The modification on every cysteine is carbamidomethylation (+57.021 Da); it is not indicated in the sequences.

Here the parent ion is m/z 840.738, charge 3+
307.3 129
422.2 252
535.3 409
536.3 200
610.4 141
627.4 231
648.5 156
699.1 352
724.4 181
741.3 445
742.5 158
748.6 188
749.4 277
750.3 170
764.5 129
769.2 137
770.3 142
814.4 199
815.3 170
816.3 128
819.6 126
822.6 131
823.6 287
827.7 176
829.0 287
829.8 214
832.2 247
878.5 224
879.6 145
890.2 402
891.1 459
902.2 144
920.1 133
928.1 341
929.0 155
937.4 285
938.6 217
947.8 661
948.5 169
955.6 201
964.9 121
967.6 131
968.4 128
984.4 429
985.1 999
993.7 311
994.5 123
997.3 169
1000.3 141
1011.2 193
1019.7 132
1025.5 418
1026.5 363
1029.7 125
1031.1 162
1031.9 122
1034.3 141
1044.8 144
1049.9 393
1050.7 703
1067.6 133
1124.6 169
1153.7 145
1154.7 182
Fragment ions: 947.8 (y15^2+), 741.3 (b7), 984.4 (b17-H2O^2+), 1025.5 (y8), 535.3 (y4), 890.2 (y14^2+), 1049.9 (b18^2+), 699.1 (b12^2+), 928.1 (b16-H2O^2+), 993.7 (b17^2+), 937.4 (b16^2+), 749.4 (y6), 422.2 (y3), 627.4 (b6 or y10^2+), 878.5 (y7), 748.6 (b13^2+), 1154.7 (y19^2+), 724.4 (b7-NH3), 750.3 (y6 iso1), 997.3 (y16^2+), 1124.6 (y9), 742.5 (b7 iso1), 648.5 (y5), 879.6 (y7 iso1), 1153.7 (b10), 967.6 (b9), 307.3 (y2)
First choice: VINNSVNPEWNEVFETIIDCK
Assignment confidence: 0.99
Modified residues: only the fixed ones
Formula: C111H170N28O37S
Intensity explained: 48%
Bond coverage: 14 of 20

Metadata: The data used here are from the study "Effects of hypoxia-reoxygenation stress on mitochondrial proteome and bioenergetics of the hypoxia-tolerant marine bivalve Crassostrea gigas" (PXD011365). The analysed material came from Magallana gigas. Sample details: material: gill mitochondria; extract: phosphoprotein-enriched mitochondrial proteins. Proteins were digested with trypsin. Fragments were measured at unit resolution, so match them within 0.5 m/z.